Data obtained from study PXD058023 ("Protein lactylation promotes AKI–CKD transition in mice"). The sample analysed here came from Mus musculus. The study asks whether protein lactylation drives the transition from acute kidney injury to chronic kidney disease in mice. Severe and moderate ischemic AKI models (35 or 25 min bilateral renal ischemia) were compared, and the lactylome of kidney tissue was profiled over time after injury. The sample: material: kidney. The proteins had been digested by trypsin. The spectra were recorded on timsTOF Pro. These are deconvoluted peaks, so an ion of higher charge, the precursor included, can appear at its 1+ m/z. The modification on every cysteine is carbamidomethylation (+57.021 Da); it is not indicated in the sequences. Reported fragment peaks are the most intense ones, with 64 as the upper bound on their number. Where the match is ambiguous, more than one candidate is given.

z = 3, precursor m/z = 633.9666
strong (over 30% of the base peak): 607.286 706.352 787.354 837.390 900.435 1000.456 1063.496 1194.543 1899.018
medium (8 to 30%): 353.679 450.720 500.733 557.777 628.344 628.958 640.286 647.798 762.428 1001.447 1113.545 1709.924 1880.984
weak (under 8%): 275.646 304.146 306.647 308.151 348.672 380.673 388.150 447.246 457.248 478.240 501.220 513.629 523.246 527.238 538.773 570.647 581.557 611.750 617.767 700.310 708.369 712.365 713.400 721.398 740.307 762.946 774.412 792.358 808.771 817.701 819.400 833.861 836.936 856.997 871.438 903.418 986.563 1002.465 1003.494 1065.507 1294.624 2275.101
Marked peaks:
- 607.286: y5
- 304.146: y5++
- 706.352: y6
- 353.679: y6++
- 837.390: y7
- 1000.456: y8
- 500.733: y8++
- 1113.545: y9
- 640.286: b4
- 787.354: b5
- 900.435: b6
- 450.720: b6++
- 1063.496: b7
- 1194.543: b8
- 523.246: b7-H2O++
Interpretation: HK(+86.04)QCFLYMVCQTAK (uncertain, 40%) / other (uncertain, 60%)
Precursor neutral mass: 1898.878 Da